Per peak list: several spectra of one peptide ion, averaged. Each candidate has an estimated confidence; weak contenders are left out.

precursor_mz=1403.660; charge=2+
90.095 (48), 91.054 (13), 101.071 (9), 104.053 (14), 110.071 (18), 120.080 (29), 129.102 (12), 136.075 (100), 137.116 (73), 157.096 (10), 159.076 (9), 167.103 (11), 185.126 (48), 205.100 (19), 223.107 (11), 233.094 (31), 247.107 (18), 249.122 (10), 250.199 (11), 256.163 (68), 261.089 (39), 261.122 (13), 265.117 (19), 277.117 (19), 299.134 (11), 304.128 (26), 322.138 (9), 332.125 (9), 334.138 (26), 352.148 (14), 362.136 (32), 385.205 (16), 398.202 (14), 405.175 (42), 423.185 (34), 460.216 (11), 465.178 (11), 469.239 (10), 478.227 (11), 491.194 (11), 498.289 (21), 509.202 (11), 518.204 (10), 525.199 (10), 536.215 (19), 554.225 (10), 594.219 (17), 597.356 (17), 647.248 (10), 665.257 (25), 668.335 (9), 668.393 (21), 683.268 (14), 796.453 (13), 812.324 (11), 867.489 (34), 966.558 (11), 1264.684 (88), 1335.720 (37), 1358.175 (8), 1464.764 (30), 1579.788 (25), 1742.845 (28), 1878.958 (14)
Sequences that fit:
1. ASYTMEFLK(deam)YDEAPSN(deam)VAQ(deam)AVIEAR, probability 0.35
2. ASYTMEFLK(deam)YDEAPSNVAQ(deam)AVIEAR(cit), probability 0.15
3. ASYTMEFLK(deam)YDEAPSN(deam)VAQAVIEAR(cit), probability 0.10
4. anything else, probability 0.40
Same sequence; the site is what is uncertain.
Matched peaks under the best match: 159.076 b2 | 322.138 b3 | 423.185 b4 | 554.225 b5 | 683.268 b6 | 304.128 b3-H2O | 405.175 b4-H2O | 536.215 b5-H2O | 665.257 b6-H2O | 812.324 b7-H2O | 334.138 int(SYT-H2O) | 352.148 int(SYT) | 362.136 int(TME) | 509.202 int(TMEF) | 525.199 int(YTME) | 104.053 imm(M) | 120.080 imm(F) | 136.075 imm(Y)

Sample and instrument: The material is from Escherichia coli. Fragment ions were generated by HCD.